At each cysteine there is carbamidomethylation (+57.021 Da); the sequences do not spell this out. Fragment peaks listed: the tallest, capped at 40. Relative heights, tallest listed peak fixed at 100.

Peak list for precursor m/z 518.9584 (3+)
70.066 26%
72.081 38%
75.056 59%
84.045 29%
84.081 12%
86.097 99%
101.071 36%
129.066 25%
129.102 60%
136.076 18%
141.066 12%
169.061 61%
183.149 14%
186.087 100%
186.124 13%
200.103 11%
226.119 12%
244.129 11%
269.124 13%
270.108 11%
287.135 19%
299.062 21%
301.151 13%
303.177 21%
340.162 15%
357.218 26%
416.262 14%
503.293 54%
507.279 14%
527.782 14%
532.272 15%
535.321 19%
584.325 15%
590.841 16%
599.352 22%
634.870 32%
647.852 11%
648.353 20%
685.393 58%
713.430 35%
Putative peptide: GQTAQLDKPISLAGR
Match confidence: 99%
Other contenders: n/a
Mods: none; Molecular formula: C66H115N21O22; Calculated mass: 1553.8526 Da; Explained intensity: 70%; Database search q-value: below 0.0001; Taxon: Cryptococcus neoformans; Measured neutral mass: 1553.853 Da; Residues the ladder does not order: G1-Q2, L6-K8, P9-I10, A13-R15
Fragment matches:
ion	m/z
imm P	70.066
imm Q-NH3	84.045
imm K-NH3	84.081
imm L/I	86.097
imm Q	101.071
internal-AG	129.066
b2-NH3	169.061
b2	186.087
internal-AQ	200.103
internal-DK	244.129
b3-H2O	269.124
b3-NH3	270.108
b3	287.135
internal-QTA	301.151
y3	303.177
b4-H2O	340.162
y7²⁺	357.218
y4	416.262
y5	503.293
y10²⁺	535.321
y11-NH3²⁺	590.841
y11²⁺	599.352
y12²⁺	634.870
y13²⁺	685.393
y7	713.430

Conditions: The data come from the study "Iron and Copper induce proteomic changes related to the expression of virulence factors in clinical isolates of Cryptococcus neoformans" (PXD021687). The sample was prepared from Cryptococcus neoformans VNI. Experimental condition: strain: clinical isolate 2807 (VNI); material: cytoplasmic protein extract of yeast cells; medium: minimal medium. Enzymatic digestion was performed using trypsin. Acquisition was done on Q Exactive HF.